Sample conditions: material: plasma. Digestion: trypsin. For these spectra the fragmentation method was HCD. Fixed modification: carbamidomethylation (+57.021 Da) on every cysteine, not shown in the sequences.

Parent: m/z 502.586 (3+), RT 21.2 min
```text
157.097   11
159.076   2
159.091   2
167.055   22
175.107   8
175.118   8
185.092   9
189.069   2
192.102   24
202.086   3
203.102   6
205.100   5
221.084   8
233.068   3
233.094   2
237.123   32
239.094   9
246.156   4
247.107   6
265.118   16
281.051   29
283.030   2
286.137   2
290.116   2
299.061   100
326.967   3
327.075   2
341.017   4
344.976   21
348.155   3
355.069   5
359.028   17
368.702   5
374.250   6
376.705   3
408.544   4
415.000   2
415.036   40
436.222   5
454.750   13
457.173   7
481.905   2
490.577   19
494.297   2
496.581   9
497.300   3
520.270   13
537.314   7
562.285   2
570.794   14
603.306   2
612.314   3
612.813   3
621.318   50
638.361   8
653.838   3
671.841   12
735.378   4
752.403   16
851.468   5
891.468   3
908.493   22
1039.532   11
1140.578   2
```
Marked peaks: y1 = 175.118; y2 = 246.156; y3 = 374.250; y4 = 537.314; y5 = 638.361; y6 = 752.403; y6++ = 376.705; y7 = 851.468; y8 = 908.493; y8++ = 454.750; y9 = 1039.532; y9++ = 520.270; y10 = 1140.578; y10++ = 570.794; y11++ = 621.318; y12++ = 671.841; b2 = 265.118; y6-NH3 = 735.378; y8-NH3 = 891.468; y10-NH3++ = 562.285; y11-H2O++ = 612.314; b2-H2O = 247.107; b3-H2O = 348.155; a2 = 237.123; precursor-H2O+++ = 496.581; internal GV = 157.097; internal TT-CO = 175.107; internal TT-H2O = 185.092; internal MG = 189.069; internal TT = 203.102; internal TM-CO = 205.100; internal TM = 233.094; internal TMG = 290.116; y11-H2O++ M+1 = 612.813
Interpretation: YTTTMGVNTYKAR [firm, 99%]
Explained intensity: 48% | Backbone bonds with an ion: 12 of 12 | Measured neutral mass: 1504.736 Da | Residues the ladder does not order: none